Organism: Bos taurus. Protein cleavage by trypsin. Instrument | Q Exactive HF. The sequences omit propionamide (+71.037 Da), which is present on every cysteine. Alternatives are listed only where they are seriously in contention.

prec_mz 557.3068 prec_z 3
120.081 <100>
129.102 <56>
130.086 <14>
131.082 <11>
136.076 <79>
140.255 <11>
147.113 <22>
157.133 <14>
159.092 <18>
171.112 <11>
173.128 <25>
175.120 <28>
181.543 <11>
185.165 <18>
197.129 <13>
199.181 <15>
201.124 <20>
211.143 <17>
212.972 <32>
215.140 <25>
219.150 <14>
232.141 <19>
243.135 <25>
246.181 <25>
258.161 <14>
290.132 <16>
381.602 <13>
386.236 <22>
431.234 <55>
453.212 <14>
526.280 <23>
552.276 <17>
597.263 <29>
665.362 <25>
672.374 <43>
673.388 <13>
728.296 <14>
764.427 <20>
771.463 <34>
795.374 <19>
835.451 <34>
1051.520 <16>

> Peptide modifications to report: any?
No, there is none to report.

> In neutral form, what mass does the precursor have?
Neutral mass = 3 × (m/z − 1.00728) = 1668.899 Da.

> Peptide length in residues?
16 residues long.

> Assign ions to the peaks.
mz,ion
175.120,y(1)
431.234,y(4)
672.374,y(7)
453.212,b(4)
552.276,b(5)
665.362,b(6)
764.427,b(7)
835.451,b(8)
136.076,imm Y

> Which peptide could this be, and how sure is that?
SHDIVLVAYGALGAQR (probable, 85%); something else (outside chance, 15%)

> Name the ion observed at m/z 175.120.
At m/z 175.120 the ion is y(1), which denotes the last residue (R), charge 1+.